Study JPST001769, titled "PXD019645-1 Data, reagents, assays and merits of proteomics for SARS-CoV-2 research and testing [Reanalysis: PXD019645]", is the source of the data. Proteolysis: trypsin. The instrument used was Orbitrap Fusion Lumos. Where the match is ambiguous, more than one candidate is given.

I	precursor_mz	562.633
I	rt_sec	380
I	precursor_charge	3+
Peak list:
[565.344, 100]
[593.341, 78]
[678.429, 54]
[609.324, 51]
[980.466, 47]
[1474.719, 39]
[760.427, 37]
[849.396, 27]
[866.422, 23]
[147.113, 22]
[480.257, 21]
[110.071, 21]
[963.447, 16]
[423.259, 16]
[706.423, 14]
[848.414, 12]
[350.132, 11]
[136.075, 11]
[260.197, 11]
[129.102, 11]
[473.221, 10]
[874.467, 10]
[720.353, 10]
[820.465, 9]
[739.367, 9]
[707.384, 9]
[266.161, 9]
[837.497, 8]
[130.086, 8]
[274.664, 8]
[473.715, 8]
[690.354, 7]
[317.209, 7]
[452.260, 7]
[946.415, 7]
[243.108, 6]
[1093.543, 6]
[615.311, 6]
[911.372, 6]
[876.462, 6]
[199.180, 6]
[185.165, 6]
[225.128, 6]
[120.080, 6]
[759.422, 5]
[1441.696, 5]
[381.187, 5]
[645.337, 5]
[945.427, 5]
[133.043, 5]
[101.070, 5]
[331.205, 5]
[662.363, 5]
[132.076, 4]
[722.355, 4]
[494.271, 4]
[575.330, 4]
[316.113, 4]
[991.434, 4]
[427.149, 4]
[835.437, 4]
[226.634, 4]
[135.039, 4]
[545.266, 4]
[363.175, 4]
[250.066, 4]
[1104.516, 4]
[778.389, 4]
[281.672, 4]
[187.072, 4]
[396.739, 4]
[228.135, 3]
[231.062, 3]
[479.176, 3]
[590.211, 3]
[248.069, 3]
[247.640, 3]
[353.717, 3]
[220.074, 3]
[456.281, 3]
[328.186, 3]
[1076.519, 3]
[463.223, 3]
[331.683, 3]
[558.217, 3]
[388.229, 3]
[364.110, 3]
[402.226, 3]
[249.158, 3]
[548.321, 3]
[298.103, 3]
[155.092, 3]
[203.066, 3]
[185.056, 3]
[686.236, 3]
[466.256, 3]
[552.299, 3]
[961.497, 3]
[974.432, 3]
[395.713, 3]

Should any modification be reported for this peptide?
No.

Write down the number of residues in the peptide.
14 residues long.

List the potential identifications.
{"HKDVIINQEGEYIK": "confident, 99%"}

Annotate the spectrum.
101.070 (Imm-Q), 110.071 (Imm-H), 129.102 (y1-18), 130.086 (y1-17), 136.075 (Imm-Y), 147.113 (y1), 187.072 (internal EG), 228.135 (internal IN), 243.108 (internal NQ), 260.197 (y2), 266.161 (b2), 298.103 (internal EGE-18), 316.113 (internal EGE), 328.186 (internal DVI), 350.132 (internal GEY), 353.717 (b6^2+), 363.175 (b3-18), 381.187 (b3), 402.226 (b7-17^2+), 423.259 (y3), 452.260 (a4), 456.281 (internal KDVI), 466.256 (b8-17^2+), 479.176 (internal EGEY), 480.257 (b4), 552.299 (y4), 565.344 (a5), 575.330 (b5-18), 593.341 (b5), 609.324 (y5), 678.429 (a6), 706.423 (b6), 720.353 (y6-18), 820.465 (b7), 848.414 (y7-18), 849.396 (y7-17), 866.422 (y7), 963.447 (y8-17), 980.466 (y8), 1076.519 (y9-17), 1093.543 (y9)

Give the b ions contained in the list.
b2, b3, b4, b5, b6 and b7.

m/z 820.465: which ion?
What appears at m/z 820.465 is b7, namely the first 7 residues (HKDVIIN), charge 1+.